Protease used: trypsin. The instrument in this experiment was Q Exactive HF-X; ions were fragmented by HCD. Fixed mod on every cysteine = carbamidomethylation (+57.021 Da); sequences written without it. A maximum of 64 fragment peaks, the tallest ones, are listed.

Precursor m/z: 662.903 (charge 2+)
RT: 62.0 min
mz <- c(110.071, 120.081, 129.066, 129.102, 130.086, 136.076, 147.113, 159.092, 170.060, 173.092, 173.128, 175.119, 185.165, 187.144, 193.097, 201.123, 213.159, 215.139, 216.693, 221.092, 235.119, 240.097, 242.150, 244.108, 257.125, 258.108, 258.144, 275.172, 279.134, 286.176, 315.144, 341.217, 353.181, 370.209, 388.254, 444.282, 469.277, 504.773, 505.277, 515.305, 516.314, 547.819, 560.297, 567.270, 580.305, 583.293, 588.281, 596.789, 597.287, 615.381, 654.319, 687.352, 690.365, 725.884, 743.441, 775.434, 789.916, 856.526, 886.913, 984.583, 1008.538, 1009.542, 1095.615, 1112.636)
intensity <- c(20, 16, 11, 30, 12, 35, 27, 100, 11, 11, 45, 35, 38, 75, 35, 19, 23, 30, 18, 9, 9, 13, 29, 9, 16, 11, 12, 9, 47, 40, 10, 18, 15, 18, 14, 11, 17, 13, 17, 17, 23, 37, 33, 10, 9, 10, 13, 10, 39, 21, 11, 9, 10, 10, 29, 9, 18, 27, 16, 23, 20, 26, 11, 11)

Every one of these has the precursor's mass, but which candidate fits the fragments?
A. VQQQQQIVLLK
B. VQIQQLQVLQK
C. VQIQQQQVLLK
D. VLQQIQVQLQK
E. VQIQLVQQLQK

D, peptide VLQQIQVQLQK. Ion types: b and y; matched: 1 for A, 8 for B, 5 for C, 12 for D and 9 for E.

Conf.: very strong
Explained peaks: 147.113 y1 +K | 275.172 y2 +Q | 388.254 y3 +L | 516.314 y4 +Q | 615.381 y5 +V | 743.441 y6 +Q | 856.526 y7 +I | 984.583 y8 +Q | 1112.636 y9 +Q | 213.159 b2 +VL | 341.217 b3 +Q | 469.277 b4 +Q | 129.102 y1-H2O | 130.086 y1-NH3 | 258.144 y2-NH3 | 1095.615 y9-NH3 | 185.165 a2 | 370.209 LQQ internal